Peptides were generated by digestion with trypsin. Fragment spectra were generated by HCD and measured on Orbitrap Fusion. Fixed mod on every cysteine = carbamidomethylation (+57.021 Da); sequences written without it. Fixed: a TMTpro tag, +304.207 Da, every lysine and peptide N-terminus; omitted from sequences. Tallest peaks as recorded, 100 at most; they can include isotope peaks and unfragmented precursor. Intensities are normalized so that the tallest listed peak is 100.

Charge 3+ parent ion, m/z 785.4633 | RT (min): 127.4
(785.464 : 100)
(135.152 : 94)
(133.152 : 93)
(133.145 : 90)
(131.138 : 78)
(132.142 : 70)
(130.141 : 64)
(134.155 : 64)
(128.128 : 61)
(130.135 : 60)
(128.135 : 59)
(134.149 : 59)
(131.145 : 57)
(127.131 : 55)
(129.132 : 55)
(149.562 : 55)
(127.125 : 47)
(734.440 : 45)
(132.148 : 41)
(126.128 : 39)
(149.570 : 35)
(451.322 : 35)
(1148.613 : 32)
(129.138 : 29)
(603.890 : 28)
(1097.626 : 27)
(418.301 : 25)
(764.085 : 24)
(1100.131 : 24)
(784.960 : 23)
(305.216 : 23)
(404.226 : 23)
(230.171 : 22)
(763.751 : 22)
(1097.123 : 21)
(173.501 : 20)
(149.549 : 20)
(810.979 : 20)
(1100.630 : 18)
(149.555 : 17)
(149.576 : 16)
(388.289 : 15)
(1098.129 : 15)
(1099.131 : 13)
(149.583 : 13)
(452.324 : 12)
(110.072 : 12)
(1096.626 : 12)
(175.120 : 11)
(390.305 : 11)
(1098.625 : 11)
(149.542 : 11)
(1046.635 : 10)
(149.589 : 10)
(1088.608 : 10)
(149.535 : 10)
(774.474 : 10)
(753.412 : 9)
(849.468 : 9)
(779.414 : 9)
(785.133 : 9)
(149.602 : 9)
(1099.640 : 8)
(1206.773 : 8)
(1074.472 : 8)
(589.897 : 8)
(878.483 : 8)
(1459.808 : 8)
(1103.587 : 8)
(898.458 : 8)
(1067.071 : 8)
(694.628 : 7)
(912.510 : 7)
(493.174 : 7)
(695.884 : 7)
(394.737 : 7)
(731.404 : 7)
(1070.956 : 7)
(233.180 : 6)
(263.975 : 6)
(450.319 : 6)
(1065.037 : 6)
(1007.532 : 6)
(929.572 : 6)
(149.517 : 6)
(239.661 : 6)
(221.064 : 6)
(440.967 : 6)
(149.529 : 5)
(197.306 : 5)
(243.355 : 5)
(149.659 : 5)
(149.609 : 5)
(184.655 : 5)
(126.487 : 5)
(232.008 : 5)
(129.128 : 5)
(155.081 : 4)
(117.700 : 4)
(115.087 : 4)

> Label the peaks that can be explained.
785.464 prec+++
135.152 reporter
133.152 reporter
133.145 reporter
131.138 reporter
132.142 reporter
130.141 reporter
134.155 reporter
128.128 reporter
130.135 reporter
128.135 reporter
134.149 reporter
131.145 reporter
127.131 reporter
129.132 reporter
127.125 reporter
734.440 y4
132.148 reporter
126.128 reporter
451.322 y1
1148.613 y8
129.138 reporter
603.890 b5++
418.301 b1
305.216 intact tag
810.979 b9++
452.324 y1 iso1
390.305 a1
774.474 b4
849.468 y5
1206.773 b5
912.510 y11++
129.128 reporter

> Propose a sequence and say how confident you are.
ILNEKPTTDGPEK
Assignment confidence: 99%

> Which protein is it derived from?
STE20-like serine/threonine-protein kinase (Slk, O54988), residues 380 to 392.

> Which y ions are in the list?
y1, y4, y5, y8 and y11.

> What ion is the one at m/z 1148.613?
m/z 1148.613 = y8; the last 8 residues (PTTDGPEK), charge 1+.

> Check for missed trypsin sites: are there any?
No missed sites.